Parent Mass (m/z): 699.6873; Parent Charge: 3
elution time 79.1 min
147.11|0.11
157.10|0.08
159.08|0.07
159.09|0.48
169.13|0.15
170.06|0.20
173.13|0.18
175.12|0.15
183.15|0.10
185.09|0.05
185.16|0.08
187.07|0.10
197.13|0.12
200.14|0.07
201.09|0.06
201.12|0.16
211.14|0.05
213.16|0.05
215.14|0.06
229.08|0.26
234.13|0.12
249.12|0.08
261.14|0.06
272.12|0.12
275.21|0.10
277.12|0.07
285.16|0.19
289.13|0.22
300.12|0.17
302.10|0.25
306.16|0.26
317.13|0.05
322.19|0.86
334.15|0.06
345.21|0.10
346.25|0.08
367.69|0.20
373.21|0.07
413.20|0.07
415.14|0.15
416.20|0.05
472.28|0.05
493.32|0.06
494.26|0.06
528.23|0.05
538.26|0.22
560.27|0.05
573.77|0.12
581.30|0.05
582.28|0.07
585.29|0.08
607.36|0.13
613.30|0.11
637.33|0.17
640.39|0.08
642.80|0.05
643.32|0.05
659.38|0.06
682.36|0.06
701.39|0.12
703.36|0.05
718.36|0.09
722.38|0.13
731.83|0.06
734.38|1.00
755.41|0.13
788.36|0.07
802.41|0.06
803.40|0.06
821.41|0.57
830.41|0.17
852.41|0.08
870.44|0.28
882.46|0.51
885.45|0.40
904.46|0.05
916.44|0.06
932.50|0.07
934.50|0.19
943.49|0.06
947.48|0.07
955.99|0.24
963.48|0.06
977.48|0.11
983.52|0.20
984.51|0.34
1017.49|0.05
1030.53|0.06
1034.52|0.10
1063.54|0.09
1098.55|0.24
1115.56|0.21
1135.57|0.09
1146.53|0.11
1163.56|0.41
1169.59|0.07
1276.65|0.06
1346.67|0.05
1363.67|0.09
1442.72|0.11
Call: WFGGRPVYAELSPVTDFR
Confidence: 98%
Modifications: none
Formula: C99H141N25O26
Precursor error: -3.8 ppm
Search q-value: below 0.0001
Species: Nasonia vitripennis
Residues whose order the peaks leave open: G3-Y8, T15-D16
Assigned peaks: y1+ +R (175.12); y2+ +F (322.19); y4+ +TD (538.26); y5+ +V (637.33); y6+ +P (734.38); y6++ (367.69); y7+ +S (821.41); y8+ +L (934.50); y9+ +E (1063.54); y16++ (882.46); y17++ +F (955.99); b2+ +WF (334.15); b8+ (963.48); b9+ +A (1034.52); b10+ +E (1163.56); b10++ (582.28); b11+ +L (1276.65); b12+ +S (1363.67); y7-H2O+ (803.40); y17-NH3++ (947.48); b9-NH3+ (1017.49); b10-NH3+ (1146.53); b10-NH3++ (573.77); b13-H2O+ (1442.72); a2+ (306.16); a10+ (1135.57); internal SP-CO (157.10); internal PV-CO (169.13); internal LS-CO (173.13); internal SP (185.09); internal PV (197.13); internal AE (201.09); internal LS (201.12); internal PVTD (413.20); internal PVYAE (560.27); imm. W (159.09)

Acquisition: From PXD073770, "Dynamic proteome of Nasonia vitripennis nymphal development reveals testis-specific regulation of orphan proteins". Species: Nasonia vitripennis. Cleavage enzyme: trypsin. The data come from Q Exactive HF.